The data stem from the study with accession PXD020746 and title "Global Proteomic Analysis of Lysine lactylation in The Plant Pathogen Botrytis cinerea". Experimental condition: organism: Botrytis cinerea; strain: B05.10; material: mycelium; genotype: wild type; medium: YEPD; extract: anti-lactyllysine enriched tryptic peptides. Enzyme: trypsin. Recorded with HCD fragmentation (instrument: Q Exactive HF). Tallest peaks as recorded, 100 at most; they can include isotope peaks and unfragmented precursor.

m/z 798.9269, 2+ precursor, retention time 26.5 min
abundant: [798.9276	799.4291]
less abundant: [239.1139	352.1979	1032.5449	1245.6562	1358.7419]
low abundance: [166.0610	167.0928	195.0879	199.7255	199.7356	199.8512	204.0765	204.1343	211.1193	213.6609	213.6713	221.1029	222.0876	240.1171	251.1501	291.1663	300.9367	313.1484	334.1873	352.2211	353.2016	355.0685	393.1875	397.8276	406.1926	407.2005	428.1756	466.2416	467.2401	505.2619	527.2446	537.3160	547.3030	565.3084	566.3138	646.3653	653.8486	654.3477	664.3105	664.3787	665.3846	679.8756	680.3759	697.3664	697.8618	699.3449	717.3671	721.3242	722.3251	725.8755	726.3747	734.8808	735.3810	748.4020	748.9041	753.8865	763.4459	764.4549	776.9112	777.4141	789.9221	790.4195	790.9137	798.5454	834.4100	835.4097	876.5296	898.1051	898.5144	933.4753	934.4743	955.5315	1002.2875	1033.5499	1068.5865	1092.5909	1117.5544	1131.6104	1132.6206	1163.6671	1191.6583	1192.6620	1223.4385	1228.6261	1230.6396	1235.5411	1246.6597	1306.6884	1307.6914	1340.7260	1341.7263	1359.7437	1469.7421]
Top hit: unidentified
Measured neutral mass: 1595.839 Da